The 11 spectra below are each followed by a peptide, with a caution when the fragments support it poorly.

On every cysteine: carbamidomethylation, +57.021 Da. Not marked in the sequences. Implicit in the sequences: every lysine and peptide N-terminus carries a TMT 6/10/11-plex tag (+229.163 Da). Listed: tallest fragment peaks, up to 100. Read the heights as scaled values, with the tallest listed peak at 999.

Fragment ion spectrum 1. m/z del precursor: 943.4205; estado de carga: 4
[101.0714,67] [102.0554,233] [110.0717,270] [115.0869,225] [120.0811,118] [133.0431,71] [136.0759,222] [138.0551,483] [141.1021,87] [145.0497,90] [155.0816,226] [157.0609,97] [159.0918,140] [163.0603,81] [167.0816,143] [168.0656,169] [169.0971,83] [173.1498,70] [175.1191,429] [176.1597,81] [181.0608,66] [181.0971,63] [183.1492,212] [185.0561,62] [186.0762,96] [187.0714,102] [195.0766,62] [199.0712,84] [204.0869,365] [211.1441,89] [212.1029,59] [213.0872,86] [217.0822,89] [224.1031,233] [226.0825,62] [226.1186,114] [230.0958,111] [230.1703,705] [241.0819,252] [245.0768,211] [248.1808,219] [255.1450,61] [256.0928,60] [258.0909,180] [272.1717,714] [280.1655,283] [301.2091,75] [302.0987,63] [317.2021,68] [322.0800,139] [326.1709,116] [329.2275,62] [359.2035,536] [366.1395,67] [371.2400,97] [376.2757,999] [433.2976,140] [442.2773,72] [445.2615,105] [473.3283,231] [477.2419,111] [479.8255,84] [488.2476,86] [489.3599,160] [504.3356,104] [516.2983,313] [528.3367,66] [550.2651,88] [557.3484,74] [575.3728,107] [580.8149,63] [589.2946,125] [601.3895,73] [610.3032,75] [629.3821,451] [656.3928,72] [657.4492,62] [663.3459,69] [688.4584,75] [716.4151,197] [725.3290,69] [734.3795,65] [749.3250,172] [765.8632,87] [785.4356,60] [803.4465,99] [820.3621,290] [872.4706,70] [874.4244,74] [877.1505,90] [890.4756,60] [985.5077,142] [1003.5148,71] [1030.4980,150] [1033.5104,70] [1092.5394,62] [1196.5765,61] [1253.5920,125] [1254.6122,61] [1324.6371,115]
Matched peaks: none made
Peptide candidates: not identified

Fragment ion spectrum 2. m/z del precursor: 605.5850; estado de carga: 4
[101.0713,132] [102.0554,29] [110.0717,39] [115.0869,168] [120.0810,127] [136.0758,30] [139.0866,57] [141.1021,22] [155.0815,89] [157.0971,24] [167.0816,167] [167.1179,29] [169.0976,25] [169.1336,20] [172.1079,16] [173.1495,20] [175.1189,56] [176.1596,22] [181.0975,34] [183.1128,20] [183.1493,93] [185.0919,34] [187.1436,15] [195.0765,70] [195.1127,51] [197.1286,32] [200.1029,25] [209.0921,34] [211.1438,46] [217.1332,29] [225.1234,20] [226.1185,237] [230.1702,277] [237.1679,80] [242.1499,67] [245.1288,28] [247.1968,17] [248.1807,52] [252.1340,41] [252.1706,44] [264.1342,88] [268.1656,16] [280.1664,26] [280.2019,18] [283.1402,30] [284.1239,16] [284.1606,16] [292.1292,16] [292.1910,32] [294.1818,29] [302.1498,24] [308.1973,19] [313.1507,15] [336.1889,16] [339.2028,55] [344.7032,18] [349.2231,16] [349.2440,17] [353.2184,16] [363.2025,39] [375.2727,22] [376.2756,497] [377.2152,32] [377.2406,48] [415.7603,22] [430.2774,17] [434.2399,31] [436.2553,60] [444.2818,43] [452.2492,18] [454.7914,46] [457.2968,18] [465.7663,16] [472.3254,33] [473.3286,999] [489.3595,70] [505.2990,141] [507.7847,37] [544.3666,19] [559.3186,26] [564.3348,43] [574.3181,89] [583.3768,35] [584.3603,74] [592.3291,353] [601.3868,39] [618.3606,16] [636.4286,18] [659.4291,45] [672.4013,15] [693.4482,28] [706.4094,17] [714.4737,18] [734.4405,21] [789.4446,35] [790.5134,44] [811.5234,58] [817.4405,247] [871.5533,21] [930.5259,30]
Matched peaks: none made
Peptide candidates: unknown

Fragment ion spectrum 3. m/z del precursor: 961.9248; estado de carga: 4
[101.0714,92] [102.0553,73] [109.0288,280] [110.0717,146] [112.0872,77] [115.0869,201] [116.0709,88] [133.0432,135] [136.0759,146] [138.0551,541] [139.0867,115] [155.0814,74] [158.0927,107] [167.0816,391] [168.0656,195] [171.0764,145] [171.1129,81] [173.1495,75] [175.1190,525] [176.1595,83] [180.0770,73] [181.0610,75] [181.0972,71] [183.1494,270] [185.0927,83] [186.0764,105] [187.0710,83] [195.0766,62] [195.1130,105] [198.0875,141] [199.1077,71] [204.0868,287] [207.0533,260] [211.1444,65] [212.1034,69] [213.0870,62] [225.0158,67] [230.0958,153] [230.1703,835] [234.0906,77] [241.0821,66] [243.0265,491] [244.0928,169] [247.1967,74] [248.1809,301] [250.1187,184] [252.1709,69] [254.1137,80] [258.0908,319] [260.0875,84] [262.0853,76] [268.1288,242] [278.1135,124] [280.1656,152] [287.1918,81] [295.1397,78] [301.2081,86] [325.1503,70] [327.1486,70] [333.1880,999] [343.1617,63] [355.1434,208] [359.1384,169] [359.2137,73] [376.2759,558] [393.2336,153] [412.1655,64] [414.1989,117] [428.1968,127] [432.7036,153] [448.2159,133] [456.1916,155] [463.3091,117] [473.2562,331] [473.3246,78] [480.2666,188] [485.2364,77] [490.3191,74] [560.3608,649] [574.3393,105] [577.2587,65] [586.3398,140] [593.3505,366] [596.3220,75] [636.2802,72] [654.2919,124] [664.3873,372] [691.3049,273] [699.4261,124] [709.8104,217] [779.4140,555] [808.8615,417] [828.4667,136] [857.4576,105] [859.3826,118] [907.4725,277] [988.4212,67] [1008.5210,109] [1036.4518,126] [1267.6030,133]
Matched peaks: none made
Peptide candidates: no peptide assigned

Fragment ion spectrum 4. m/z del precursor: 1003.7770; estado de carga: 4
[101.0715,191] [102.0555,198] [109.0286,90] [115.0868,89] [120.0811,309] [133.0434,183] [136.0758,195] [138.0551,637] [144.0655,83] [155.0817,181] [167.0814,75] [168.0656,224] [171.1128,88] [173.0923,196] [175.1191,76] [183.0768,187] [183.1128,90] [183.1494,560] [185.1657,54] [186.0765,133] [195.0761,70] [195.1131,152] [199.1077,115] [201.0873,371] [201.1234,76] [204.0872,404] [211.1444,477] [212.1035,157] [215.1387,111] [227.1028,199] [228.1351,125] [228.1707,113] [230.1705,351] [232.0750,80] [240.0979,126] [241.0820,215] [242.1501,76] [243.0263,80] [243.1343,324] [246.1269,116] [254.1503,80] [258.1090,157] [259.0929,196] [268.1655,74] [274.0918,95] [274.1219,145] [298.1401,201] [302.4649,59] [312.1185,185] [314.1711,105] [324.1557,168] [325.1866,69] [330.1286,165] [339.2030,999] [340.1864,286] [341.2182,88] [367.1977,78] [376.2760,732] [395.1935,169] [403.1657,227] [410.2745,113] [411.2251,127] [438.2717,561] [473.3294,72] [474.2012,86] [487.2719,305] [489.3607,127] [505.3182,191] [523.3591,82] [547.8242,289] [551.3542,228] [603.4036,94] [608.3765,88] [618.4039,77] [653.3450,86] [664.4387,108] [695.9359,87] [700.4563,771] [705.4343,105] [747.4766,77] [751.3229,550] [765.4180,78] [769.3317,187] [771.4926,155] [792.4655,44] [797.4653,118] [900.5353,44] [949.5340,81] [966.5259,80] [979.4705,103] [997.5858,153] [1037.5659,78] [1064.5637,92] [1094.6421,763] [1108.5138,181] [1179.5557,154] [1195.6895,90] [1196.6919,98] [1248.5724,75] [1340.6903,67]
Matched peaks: none made
Peptide candidates: not identified

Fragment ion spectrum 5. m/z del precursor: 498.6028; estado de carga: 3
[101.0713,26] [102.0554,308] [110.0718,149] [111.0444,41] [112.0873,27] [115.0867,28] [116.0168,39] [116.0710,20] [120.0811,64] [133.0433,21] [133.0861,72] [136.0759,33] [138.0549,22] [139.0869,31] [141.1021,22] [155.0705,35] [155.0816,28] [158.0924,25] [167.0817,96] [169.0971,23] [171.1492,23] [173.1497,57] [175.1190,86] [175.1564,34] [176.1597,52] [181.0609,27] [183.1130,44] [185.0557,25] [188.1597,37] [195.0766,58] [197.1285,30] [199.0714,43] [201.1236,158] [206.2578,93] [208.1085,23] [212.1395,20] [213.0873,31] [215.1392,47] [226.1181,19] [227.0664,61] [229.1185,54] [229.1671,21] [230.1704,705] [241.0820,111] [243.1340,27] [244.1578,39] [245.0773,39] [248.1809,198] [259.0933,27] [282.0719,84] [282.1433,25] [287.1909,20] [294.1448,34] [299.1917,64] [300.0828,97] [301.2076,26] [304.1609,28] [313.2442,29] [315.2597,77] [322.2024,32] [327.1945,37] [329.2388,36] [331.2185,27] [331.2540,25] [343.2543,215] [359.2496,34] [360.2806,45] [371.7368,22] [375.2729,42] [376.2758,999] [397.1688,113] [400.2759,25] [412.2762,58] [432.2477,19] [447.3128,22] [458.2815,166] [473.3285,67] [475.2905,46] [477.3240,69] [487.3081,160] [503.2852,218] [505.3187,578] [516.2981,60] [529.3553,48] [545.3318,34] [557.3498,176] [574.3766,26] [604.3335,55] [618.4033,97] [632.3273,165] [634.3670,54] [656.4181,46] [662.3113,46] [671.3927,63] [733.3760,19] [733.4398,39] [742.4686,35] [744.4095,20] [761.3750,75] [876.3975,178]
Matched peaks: 376.2758 (y1 +K), 505.3187 (y2 +E), 618.4033 (y3 +L), 343.2543 (b1 +L), 503.2852 (b2 +C), 632.3273 (b3 +E), 761.3750 (b4 +E), 876.3975 (b5 +D), 359.2496 (y1-NH3), 487.3081 (y2-H2O), 244.1578 (y2-H2O++), 315.2597 (a1), 475.2905 (a2), 604.3335 (a3), 733.3760 (a4), 102.0554 (E immonium), 133.0433 (C(cam) immonium), 230.1704 (cleaved tag)
Peptide candidates:
#1 LCEEDLEK (0.99)
Elemental formula: C58[13C]8H110N12[15N]2O22S
Source protein: Zinc fingers and homeoboxes protein 2 (ZHX2, Q9Y6X8)

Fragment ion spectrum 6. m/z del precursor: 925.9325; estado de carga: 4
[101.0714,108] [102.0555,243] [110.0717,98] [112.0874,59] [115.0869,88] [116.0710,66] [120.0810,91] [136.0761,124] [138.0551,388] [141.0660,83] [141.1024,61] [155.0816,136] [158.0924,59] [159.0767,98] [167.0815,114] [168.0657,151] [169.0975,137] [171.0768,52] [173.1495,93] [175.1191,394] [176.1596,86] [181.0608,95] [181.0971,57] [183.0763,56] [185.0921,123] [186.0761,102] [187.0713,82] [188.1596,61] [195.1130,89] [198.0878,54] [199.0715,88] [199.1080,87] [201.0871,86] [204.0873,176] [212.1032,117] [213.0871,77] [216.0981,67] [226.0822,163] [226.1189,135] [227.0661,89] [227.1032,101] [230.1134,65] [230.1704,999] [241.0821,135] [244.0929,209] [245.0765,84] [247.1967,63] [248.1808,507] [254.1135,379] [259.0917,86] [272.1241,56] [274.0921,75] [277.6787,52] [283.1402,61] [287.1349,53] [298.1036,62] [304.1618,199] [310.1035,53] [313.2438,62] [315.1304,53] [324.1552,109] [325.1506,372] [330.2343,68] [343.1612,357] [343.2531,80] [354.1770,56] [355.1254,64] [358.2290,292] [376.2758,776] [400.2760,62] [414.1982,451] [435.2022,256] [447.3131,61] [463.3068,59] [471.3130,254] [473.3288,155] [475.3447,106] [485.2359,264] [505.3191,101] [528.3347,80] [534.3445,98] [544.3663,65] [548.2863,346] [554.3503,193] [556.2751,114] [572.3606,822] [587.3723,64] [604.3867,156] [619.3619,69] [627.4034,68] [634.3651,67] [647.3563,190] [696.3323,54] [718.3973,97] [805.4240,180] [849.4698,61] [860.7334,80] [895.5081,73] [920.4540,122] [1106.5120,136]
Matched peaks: none made
Peptide candidates: unidentified

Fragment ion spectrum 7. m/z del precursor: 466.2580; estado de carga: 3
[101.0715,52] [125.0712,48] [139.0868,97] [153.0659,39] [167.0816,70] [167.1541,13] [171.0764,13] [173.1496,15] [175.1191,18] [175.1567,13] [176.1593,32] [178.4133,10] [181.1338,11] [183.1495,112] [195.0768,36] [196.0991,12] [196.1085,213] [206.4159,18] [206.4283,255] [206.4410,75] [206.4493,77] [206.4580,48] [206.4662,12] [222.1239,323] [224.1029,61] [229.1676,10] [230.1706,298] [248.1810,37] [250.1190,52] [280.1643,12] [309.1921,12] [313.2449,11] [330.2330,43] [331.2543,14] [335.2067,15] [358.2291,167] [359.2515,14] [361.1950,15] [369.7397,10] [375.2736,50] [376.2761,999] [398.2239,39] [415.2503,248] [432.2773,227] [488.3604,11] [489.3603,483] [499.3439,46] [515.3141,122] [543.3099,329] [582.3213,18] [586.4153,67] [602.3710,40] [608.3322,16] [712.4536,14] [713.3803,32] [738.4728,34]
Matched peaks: 376.2761 (y1 +K), 489.3603 (y2 +I), 586.4153 (y3 +P), 358.2291 (b1 +Q), 415.2503 (b2 +G), 543.3099 (b3 +Q), 359.2515 (y1-NH3), 398.2239 (b2-NH3), 713.3803 (b5-H3PO4), 330.2330 (a1), 515.3141 (a3), 101.0715 (Q immonium), 230.1706 (cleaved tag)
Peptide candidates:
#1 QGQTS[Phospho]PIK (0.70)
#2 QGQT[Phospho]SPIK (0.25)
Source protein: Protein TANC2 (TANC2, Q9HCD6)

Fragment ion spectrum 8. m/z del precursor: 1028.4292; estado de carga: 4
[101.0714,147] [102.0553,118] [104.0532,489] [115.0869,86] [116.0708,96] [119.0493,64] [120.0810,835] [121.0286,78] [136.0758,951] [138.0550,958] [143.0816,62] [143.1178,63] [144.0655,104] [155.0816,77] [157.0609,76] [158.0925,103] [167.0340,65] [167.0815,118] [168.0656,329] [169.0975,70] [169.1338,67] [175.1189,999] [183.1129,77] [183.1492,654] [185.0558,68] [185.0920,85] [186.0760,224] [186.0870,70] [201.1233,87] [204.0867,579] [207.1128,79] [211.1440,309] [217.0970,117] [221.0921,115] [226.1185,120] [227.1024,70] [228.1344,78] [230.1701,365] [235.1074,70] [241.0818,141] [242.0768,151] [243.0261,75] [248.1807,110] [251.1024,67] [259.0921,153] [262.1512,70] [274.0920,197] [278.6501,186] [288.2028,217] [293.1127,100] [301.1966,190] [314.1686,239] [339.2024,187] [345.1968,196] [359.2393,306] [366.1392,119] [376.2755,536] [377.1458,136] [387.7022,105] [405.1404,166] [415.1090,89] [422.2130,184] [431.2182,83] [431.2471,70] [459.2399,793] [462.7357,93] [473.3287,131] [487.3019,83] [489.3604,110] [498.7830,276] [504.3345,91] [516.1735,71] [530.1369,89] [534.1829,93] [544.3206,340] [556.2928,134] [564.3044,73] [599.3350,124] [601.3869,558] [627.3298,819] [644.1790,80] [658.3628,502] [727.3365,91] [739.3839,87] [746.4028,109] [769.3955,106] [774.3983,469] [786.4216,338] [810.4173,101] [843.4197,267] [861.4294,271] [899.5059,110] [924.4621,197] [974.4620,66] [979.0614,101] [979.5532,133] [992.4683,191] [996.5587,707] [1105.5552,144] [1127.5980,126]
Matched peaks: none made
Peptide candidates: none found

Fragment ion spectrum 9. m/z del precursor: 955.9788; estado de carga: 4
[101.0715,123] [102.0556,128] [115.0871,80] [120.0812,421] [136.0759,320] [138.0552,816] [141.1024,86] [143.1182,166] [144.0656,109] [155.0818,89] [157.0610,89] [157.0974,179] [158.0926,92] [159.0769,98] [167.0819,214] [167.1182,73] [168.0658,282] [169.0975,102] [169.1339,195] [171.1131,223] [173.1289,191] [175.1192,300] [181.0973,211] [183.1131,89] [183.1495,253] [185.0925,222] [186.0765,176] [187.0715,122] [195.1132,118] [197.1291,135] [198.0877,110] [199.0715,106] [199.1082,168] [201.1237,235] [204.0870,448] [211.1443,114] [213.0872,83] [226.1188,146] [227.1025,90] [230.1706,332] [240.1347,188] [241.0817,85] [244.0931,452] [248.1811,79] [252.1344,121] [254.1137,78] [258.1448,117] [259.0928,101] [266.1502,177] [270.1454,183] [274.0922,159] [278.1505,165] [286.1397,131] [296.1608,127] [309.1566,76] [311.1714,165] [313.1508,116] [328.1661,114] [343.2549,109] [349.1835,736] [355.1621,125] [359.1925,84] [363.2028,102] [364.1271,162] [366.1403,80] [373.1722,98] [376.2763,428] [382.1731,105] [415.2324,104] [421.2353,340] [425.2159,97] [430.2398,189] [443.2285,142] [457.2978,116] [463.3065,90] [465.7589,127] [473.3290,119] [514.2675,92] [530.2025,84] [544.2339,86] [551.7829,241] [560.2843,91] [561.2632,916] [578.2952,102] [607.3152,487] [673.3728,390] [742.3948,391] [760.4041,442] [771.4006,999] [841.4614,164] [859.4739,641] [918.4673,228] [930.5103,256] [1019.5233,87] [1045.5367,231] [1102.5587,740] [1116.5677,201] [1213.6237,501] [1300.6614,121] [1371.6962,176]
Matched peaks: none made
Peptide candidates: none found

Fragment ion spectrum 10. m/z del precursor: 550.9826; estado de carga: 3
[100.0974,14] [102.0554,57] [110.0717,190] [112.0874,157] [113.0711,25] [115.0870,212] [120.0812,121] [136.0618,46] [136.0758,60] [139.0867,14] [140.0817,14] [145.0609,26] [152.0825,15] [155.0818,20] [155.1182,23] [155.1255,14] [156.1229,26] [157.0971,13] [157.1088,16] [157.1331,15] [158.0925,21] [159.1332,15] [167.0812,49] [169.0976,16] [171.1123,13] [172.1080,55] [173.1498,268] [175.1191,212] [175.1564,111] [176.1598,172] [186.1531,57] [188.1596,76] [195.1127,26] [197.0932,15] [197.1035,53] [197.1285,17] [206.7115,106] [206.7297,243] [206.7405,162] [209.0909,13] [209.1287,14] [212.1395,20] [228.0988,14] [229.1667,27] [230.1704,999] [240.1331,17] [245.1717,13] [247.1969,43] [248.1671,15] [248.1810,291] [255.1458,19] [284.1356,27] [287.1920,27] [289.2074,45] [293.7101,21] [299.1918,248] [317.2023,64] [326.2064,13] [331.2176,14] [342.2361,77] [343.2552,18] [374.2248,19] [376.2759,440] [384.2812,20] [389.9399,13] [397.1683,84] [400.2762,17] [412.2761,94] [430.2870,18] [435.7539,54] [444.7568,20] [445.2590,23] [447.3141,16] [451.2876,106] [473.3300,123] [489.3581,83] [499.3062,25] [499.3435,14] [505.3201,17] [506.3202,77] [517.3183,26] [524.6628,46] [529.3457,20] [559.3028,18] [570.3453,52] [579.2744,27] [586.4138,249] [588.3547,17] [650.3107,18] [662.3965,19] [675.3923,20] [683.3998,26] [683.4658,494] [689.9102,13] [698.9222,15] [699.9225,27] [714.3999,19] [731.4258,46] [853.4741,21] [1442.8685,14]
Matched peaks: 376.2759 (y1 +K), 489.3581 (y2 +L), 586.4138 (y3 +P), 293.7101 (y3++), 683.4658 (y4 +P), 342.2361 (y4++), 317.2023 (b1 +S), 430.2870 (b2 +I), 517.3183 (b3 +S), 588.3547 (b4 +A), 559.3028 (y8-NH3++), 412.2761 (b2-H2O), 499.3062 (b3-H2O), 570.3453 (b4-H2O), 714.3999 (b6-H3PO4), 435.7539 (b7-H3PO4++), 289.2074 (a1), 112.0874 (R-NH3 immonium), 230.1704 (cleaved tag)
Peptide candidates:
#1 SISAS[Phospho]GRPPLK (0.45)
#2 S[Phospho]ISASGRPPLK (0.40)
#3 SIS[Phospho]ASGRPPLK (0.15)
Source protein: Bridge-like lipid transfer protein family member 1 (BLTP1, Q2LD37)

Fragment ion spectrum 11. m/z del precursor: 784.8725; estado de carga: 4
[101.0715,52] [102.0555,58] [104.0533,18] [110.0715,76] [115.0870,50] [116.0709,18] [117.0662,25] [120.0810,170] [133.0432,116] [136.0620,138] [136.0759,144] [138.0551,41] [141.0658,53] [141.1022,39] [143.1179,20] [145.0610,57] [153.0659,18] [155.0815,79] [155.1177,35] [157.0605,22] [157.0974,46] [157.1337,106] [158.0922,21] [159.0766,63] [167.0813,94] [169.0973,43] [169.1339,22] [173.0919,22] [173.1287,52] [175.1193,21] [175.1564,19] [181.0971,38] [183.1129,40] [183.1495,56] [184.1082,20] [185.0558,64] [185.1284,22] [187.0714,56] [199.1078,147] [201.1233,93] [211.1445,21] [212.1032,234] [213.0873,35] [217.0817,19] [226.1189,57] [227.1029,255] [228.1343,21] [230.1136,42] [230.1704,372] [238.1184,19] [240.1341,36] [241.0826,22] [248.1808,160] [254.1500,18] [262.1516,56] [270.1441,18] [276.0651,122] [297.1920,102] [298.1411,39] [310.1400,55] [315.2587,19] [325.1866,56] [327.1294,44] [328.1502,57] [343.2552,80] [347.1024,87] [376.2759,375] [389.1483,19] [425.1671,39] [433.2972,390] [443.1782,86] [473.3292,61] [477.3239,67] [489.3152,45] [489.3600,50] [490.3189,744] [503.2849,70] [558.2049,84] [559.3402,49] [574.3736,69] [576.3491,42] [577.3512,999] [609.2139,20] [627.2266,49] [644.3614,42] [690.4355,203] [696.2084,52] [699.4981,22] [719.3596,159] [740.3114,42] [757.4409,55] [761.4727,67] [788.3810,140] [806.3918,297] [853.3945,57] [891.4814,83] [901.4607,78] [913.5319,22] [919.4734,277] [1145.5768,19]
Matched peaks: none made
Peptide candidates: unassigned

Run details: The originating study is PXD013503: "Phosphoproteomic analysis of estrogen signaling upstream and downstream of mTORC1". The sample originates from Homo sapiens. Mass spectrometer used: Q Exactive.